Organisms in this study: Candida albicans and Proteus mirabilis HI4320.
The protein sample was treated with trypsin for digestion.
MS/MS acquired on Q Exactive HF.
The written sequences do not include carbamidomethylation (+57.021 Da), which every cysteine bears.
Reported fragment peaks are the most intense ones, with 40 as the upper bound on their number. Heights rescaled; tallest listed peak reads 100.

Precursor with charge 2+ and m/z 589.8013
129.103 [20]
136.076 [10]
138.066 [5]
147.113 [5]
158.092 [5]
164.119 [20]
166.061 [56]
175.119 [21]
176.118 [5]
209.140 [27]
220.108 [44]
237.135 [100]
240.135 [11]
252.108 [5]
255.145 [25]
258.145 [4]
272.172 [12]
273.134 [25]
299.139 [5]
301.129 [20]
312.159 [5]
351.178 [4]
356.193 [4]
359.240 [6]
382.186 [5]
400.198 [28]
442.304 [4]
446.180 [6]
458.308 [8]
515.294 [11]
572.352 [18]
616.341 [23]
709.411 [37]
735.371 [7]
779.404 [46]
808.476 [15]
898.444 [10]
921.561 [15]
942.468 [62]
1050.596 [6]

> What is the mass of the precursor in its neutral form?
Taking the proton mass 1.00728 off the m/z and then multiplying by 2 gives 1177.588 Da.

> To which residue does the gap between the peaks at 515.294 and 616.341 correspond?
The separation is 101.047, consistent with threonine (T) at residue mass 101.048.

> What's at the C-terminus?
It is arginine (R).

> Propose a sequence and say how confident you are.
VHYYTAATPR
Est. probability: 0.99

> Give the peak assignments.
y(1) 175.12, y(2) 272.17, y(5) 515.29, y(6) 616.34, y(7) 779.40, y(8) 942.47, b(2) 237.14, b(3) 400.20, y(1)-NH3 158.09, y(2)-NH3 255.15, y(3)-NH3 356.19, b(3)-H2O 382.19, a(2) 209.14, int. HY-CO 273.13, int. HY 301.13, imm(Y) 136.08
Further peaks fit a co-eluting peptide: KELVHNVALR, 2+, precursor 589.85. Ions: b(2) 258.15, y(3) 359.24, y(4) 458.31, y(5) 572.35, y(6) 709.41, y(7) 808.48, y(8) 921.56